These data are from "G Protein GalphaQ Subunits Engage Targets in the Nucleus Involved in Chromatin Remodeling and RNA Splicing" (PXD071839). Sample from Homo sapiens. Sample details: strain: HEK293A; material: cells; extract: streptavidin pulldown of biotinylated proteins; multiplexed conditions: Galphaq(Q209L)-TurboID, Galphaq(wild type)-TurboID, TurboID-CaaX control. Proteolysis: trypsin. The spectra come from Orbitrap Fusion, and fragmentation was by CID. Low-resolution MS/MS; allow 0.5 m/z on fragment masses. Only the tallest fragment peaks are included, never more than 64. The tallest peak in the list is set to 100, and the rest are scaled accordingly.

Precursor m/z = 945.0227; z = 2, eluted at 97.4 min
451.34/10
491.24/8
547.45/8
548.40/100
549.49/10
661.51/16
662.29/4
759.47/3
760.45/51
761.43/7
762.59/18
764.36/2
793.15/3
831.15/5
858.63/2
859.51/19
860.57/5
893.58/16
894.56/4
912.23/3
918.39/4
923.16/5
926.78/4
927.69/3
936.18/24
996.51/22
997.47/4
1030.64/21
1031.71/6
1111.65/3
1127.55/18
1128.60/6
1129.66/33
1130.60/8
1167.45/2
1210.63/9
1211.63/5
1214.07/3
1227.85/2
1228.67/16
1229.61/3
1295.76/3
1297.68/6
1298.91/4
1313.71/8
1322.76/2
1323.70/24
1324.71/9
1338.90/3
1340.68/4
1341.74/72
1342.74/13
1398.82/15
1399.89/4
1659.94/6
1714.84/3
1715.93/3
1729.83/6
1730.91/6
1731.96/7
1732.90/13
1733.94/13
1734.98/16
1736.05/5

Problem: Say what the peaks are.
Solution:
- y1, 451.34
- y2, 548.40
- y3, 661.51
- y4, 762.59
- y5, 893.58
- y6, 1030.64
- y7, 1129.66
- y9, 1341.74
- y10, 1398.82
- y11²⁺, 764.36
- b2, 491.24
- b5, 760.45
- b6, 859.51
- b7, 996.51
- b8, 1127.55
- b9, 1228.67
- y7-H2O, 1111.65
- b9-H2O, 1210.63
- b10-H2O, 1323.70
- a10, 1313.71
- p-H2O²⁺, 936.18
- y2 13C, 549.49
- b5 13C, 761.43
- b6 13C, 860.57
- y5 13C, 894.56
- b7 13C, 997.47
- y6 13C, 1031.71
- b8 13C, 1128.60
- y7 13C, 1130.60
- b9 13C, 1229.61
- b10-H2O 13C, 1324.71
- y9 13C, 1342.74
- y10 13C, 1399.89

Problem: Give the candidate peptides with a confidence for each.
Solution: [TMTpro]-GEGPDVHMTLPK[TMTpro]
Conf.: very strong
Not ruled out: none found